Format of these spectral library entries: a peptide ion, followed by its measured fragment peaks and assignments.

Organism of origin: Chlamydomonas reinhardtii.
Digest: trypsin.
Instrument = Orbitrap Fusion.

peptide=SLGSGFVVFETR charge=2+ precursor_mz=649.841
peak 120.081 53 = immonium F
peak 163.912 48
peak 164.973 48
peak 173.129 839 = a_2
peak 201.123 242 = b_2
peak 222.605 59
peak 231.923 50
peak 258.145 114 = b_3
peak 265.510 49
peak 276.166 219 = y_2
peak 293.818 51
peak 323.618 50
peak 327.165 50 = b_4-H2O
peak 336.318 48
peak 349.935 50
peak 367.160 59
peak 384.188 56 = b_5-H2O
peak 396.631 47
peak 405.209 120 = y_3
peak 408.461 47
peak 408.480 50
peak 433.112 53
peak 433.242 51
peak 455.457 50
peak 456.245 57
peak 480.246 52
peak 503.260 49
peak 514.231 49
peak 520.086 52
peak 531.257 70 = b_6-H2O
peak 535.250 61 = y_4-NH3
peak 535.520 52
peak 552.277 254 = y_4
peak 617.309 49
peak 633.024 52
peak 640.835 50 = parent-H2O^2+
peak 651.474 49
peak 687.242 56
peak 697.747 62
peak 731.936 47
peak 738.931 50
peak 747.420 52
peak 750.415 461 = y_6
peak 752.322 47
peak 811.226 50
peak 819.755 64
peak 873.958 47
peak 877.813 48
peak 897.484 194 = y_7
peak 901.274 49
peak 901.760 48
peak 954.506 291 = y_8
peak 1041.535 109 = y_9
peak 1054.532 55
peak 1080.546 76 = y_10-H2O
peak 1098.558 999 = y_10
peak 1102.969 59
peak 1138.713 49
peak 1260.204 56
peak 1266.630 47
peak 1271.722 49
peak 1274.851 50
peak 1276.938 65
peak 1292.597 50
Certainty: 0.99